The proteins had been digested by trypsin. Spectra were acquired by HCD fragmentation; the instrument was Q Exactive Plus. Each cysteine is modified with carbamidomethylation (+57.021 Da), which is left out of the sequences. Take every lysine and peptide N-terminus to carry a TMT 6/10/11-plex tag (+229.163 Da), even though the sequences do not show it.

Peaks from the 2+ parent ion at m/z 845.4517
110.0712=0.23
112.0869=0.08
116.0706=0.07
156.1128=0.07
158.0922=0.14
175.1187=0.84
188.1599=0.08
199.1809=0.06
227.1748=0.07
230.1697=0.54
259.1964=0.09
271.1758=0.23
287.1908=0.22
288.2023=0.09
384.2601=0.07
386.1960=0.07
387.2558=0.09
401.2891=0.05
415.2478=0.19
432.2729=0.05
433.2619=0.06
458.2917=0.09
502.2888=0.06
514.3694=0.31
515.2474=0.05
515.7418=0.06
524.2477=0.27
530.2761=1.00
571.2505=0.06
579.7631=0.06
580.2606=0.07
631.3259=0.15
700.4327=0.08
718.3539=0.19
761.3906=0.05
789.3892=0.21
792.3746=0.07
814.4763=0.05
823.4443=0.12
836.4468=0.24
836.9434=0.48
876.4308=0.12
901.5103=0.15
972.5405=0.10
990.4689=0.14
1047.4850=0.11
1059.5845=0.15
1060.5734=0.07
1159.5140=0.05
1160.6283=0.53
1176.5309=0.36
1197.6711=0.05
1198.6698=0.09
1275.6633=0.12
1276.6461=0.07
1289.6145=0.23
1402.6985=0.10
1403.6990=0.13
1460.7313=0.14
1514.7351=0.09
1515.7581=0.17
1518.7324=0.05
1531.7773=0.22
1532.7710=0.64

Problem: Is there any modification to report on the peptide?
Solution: No, nothing to report.

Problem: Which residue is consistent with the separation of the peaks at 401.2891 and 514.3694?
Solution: The spacing comes out at 113.0803. That corresponds to leucine or isoleucine (L/I), residue mass 113.0841.

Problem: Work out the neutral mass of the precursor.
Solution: Multiplying (m/z − 1.00728) by 2 gives a neutral mass of 1688.889 Da.

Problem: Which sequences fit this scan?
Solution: GQDTSASNGELLLR
Certainty: 0.99

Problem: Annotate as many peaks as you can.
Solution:
* 112.0869 = imm(R-NH3)
* 158.0922 = y1-NH3
* 175.1187 = y1
* 199.1809 = internal LL-CO
* 227.1748 = internal LL
* 230.1697 = whole tag
* 259.1964 = a1
* 271.1758 = y2-NH3
* 287.1908 = b1
* 288.2023 = y2
* 384.2601 = y3-NH3
* 387.2558 = a2
* 401.2891 = y3
* 415.2478 = b2
* 502.2888 = a3
* 514.3694 = y4
* 530.2761 = b3
* 631.3259 = b4
* 700.4327 = y6
* 718.3539 = b5
* 789.3892 = b6
* 814.4763 = y7
* 836.4468 = prec-H2O^2+
* 836.9434 = prec-NH3^2+
* 876.4308 = b7
* 901.5103 = y8
* 972.5405 = y9
* 990.4689 = b8
* 1047.4850 = b9
* 1059.5845 = y10
* 1159.5140 = b10-NH3
* 1160.6283 = y11
* 1176.5309 = b10
* 1275.6633 = y12
* 1289.6145 = b11
* 1402.6985 = b12
* 1403.6990 = y13